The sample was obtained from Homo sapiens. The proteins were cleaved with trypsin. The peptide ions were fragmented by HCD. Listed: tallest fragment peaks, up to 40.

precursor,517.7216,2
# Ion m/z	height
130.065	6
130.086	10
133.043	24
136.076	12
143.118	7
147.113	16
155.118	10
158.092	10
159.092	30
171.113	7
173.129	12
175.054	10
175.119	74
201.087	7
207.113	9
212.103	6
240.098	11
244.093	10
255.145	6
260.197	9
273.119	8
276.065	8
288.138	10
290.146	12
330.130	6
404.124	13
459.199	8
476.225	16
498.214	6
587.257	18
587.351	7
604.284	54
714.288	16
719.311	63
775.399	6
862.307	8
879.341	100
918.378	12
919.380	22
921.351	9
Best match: (+42.01)-IC(+57.02)DQWDR
Est. probability: 0.99
Modified residues: acetylation on the N-terminus and carbamidomethylation on C2; Share of listed intensity explained: 68%; Protein: Alpha-actinin-2 (ACTN2, P35609); Location: 486-492; Precursor neutral mass: 1033.429 Da; Order taken from the database: none
Annotation:
133.043	imm. C(cam)
158.092	y1-NH3
159.092	imm. W
175.119	y1
244.093	int(DQ)
273.119	y2-NH3
276.065	int(C(+57.02)D)
288.138	a2
290.146	y2
404.124	int(C(+57.02)DQ)
459.199	y3-NH3
476.225	y3
587.257	y4-NH3
604.284	y4
719.311	y5
862.307	y6-NH3
879.341	y6